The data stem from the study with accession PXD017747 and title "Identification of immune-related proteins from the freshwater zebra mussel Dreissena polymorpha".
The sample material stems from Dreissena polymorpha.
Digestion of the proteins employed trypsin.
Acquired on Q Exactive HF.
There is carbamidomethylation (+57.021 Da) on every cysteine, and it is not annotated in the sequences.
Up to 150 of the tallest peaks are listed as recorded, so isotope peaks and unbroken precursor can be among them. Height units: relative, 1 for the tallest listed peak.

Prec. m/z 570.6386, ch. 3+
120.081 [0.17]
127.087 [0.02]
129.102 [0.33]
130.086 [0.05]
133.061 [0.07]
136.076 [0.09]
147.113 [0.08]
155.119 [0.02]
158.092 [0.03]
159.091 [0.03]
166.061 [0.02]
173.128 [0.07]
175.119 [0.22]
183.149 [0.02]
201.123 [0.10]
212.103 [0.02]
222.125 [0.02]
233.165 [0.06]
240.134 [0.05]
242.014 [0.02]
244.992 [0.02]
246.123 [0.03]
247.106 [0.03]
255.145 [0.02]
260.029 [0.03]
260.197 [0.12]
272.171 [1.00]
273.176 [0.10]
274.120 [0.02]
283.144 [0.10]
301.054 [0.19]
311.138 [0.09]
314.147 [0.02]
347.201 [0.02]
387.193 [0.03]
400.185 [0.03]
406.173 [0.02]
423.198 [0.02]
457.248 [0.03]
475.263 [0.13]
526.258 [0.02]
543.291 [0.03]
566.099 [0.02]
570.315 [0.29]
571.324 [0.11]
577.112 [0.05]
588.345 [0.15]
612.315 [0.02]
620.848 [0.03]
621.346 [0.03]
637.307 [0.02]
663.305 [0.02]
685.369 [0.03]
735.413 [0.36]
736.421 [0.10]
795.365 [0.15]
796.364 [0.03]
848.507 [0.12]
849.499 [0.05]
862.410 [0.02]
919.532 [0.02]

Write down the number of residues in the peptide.
Residue count: 14.

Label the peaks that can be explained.
175.119	y1
347.201	y3
475.263	y4
588.345	y5
735.413	y6
848.507	y7
919.532	y8
663.305	b5
862.410	b7
158.092	y1-17
457.248	y4-18
274.120	b2-18
423.198	b7-17(2+)
314.147	int. NQA
120.081	immonium F
136.076	immonium Y
736.421	y6 isotope

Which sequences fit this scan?
QYKENQAIFLQTAR (prob. 0.99)

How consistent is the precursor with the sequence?
Theoretical m/z = 570.6372, thus error = +2.5 ppm.